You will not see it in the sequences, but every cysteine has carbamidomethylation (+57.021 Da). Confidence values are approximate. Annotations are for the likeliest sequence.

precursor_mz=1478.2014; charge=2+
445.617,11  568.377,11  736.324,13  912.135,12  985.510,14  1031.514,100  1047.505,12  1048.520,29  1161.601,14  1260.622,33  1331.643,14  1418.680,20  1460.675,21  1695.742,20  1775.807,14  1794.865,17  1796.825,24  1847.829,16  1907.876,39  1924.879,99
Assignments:
| m/z | ion |
|---|---|
| 736.32 | y7 |
| 1031.51 | y10 |
| 1048.52 | b10 |
| 1161.60 | b11 |
| 1260.62 | y12 |
| 1331.64 | y13 |
| 1418.68 | y14 |
| 1695.74 | b16 |
| 1796.83 | b17 |
| 1907.88 | y18 |
| 1924.88 | b18 |
Proposed peptide: AAM[Oxidation]VSNLM[Oxidation]VVLCSESATQPVVNSGTLNM
Confidence in the match: fairly high, 90%
Mods: oxidation on M3 and oxidation on M8
Chemical formula: C121H207N33O44S4
Intensity explained: 76%

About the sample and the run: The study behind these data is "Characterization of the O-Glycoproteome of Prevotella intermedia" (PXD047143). The sample under study is from Prevotella intermedia ATCC 25611 = DSM 20706. Experimental condition: strain: ATCC 25611. Protein cleavage by trypsin. Data were collected on Orbitrap Fusion Lumos.